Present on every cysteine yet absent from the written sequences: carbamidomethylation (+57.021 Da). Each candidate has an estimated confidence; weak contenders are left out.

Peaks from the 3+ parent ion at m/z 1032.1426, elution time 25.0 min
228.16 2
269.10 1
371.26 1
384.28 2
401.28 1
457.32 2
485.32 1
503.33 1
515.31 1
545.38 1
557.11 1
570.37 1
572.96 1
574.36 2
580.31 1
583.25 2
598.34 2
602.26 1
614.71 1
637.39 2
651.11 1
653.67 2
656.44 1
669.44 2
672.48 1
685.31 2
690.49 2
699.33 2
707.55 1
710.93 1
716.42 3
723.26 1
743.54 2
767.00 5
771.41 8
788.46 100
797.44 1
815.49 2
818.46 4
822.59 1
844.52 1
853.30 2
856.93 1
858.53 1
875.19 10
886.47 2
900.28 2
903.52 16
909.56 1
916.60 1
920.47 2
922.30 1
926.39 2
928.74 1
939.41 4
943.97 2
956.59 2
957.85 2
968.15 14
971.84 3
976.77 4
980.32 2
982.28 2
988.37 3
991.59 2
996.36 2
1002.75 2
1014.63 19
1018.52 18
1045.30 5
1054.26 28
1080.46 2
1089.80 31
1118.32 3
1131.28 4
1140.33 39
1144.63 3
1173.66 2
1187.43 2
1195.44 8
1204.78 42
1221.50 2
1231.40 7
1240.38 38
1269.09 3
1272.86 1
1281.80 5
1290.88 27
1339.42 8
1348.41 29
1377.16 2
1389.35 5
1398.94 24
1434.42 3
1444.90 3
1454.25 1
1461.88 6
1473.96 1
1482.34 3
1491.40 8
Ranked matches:
1. IGGATDTAETAATGESEASTETNASTGRGPAGR (confidence 99%)
PTMs: none; Calculated mass: 3093.4083 Da; Precursor mass error: -0.7 ppm; Neutral mass: 3093.406 Da; Order not fixed by the main ion series: T5-D6, S16-E17, S19-E21, T22-S25, T26-R28, G29-R33
Identified fragments: 457.32 = y5; 598.34 = b7-H2O; 669.44 = b8-H2O; 767.00 = y16++; 771.41 = y8; 788.46 = a9; 875.19 = y18++; 939.41 = y19++; 968.15 = y20++; 988.37 = b11; 1018.52 = y21++; 1054.26 = y22++; 1089.80 = y23++; 1140.33 = y24++; 1144.63 = y12; 1195.44 = y25-H2O++; 1204.78 = y25++; 1240.38 = y26++; 1281.80 = y27-H2O++; 1290.88 = y27++; 1348.41 = y28++ or b29++; 1398.94 = y29++; 1434.42 = y30++; 1461.88 = y15; 1482.34 = y32-H2O++; 1491.40 = y32++

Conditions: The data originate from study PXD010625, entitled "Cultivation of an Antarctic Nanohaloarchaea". The proteins had been digested by trypsin. Instrument: Orbitrap Fusion Lumos. The fragment scans are low resolution (about ±0.5 m/z).